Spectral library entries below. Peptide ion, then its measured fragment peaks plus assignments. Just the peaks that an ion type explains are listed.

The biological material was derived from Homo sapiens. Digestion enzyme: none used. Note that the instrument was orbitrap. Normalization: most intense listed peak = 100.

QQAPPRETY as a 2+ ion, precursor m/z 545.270
	762.378=100 y6+
	833.414=49 y7+
	665.325=42 y5+
	240.098=27 b2-NH3+
	239.114=15 b2-H2O+
	136.076=13 imm. Y
	745.354=9 y6-NH3+
	310.151=8 b3-H2O+
	182.081=7 y1+
	311.135=6 b3-NH3+
	568.272=6 y4+
	744.368=4 y6-H2O+
	257.125=4 b2+
	454.732=4 b8++
	944.446=4 y8-NH3+
	961.473=3 y8+
	648.299=3 y5-NH3+
	112.087=2 imm. R-NH3
	404.210=2 b7++
	351.213=2 int PPR
Probability: 0.99